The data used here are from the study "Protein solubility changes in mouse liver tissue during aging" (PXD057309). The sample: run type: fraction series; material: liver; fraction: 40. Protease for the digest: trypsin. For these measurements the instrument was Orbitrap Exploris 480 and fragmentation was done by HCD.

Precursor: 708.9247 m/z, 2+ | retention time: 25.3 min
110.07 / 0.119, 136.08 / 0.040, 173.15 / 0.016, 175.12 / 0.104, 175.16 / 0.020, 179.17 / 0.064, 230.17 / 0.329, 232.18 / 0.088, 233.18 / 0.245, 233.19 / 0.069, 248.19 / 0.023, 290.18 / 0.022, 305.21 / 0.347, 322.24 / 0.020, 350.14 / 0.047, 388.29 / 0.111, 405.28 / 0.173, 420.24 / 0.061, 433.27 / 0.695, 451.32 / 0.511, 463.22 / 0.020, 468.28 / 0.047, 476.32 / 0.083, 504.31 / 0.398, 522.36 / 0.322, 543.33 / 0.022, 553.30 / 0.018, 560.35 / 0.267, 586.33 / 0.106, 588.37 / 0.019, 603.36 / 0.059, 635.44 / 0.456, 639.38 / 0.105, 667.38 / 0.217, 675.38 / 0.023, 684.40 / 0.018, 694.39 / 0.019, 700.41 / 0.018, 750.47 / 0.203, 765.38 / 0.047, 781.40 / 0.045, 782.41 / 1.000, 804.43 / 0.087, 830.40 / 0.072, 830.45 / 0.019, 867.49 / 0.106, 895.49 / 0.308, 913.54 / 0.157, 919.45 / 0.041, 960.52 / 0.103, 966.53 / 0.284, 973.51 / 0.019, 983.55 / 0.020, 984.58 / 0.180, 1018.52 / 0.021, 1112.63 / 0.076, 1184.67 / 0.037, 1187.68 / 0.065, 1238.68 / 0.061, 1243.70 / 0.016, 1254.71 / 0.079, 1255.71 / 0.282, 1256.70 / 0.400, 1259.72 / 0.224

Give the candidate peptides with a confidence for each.
(tmtpro)-QAYDLAK(tmtpro)
How sure: 99%
Also possible: none

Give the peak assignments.
y1 451.32
y2 522.36
y3 635.44
y4 750.47
y5 913.54
y6 984.58
b1 433.27
b2 504.31
b3 667.38
b4 782.41
b5 895.49
b6 966.53
b4-NH3 765.38
a1 405.28
a2 476.32
a3 639.38
a5 867.49
p-NH3(2+) 700.41
int AYD 350.14
int AYDL 463.22
imm. Y 136.08
cleaved tag 305.21

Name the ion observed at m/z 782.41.
m/z 782.41 is b4: the first 4 residues (QAYD), charge 1+.

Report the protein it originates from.
Sister chromatid cohesion protein PDS5 homolog B (Pds5b, Q4VA53), residues 213 to 219.

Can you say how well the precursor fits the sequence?
The calculated m/z comes out at 708.9208, for an error of +5.6 ppm.